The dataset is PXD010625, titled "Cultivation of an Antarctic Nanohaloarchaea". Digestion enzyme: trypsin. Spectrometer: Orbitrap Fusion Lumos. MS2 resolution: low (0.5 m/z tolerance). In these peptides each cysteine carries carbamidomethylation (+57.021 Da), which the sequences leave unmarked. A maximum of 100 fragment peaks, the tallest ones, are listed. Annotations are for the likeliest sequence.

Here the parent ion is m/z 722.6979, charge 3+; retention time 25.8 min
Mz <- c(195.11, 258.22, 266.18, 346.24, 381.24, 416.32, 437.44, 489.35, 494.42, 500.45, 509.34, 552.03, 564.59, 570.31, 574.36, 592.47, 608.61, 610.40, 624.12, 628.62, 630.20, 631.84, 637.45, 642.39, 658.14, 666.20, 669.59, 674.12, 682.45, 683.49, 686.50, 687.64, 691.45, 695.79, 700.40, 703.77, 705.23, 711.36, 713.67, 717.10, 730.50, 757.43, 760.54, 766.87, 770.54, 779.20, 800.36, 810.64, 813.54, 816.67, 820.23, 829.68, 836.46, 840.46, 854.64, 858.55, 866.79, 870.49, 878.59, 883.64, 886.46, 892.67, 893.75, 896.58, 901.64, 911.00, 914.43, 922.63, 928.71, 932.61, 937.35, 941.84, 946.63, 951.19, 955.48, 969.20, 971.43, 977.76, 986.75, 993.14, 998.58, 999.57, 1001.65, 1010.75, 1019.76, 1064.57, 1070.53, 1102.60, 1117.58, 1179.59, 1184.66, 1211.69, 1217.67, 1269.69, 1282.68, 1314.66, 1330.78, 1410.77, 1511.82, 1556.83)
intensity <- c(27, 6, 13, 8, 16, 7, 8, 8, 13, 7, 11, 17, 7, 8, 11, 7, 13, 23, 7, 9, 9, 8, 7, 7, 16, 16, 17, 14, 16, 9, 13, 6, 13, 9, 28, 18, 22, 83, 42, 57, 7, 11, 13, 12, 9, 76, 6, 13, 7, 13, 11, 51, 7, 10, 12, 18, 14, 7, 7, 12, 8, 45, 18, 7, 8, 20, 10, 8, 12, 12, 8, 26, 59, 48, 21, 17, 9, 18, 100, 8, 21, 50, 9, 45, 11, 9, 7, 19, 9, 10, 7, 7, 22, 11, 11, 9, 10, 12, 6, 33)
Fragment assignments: 195.11 is b2; 258.22 is y2-NH3; 266.18 is b3; 346.24 is y3; 381.24 is b4; 494.42 is y9 2+ or b14 3+; 509.34 is b5; 552.03 is y10 2+; 610.40 is b6; 666.20 is y12 2+; 686.50 is y6; 687.64 is y6 13C; 705.23 is b13 2+; 717.10 is parent-H2O 3+; 730.50 is y13 2+; 757.43 is y7; 779.20 is y14 2+; 829.68 is y15 2+; 836.46 is b8; 854.64 is b16 2+; 858.55 is y8; 911.00 is b17 2+; 946.63 is b18 2+; 951.19 is y17 2+; 986.75 is y18 2+; 1001.65 is b19-H2O 2+; 1010.75 is b19 2+; 1064.57 is b10; 1102.60 is y10; 1179.59 is b11; 1217.67 is y11; 1330.78 is y12; 1556.83 is y14
Possible peptides:
* GHADKTPELDDETARALAQK | 99%
Modifications: none
Chemical formula: C90H148N28O34
Calculated monoisotopic mass: 2165.0713 Da
Error: +0.3 ppm
Share of listed intensity explained: 47%
Bonds covered: 17 of 19
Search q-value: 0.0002
Measured neutral mass: 2165.072 Da
Order not shown by the fragments: G1-H2, R15-A16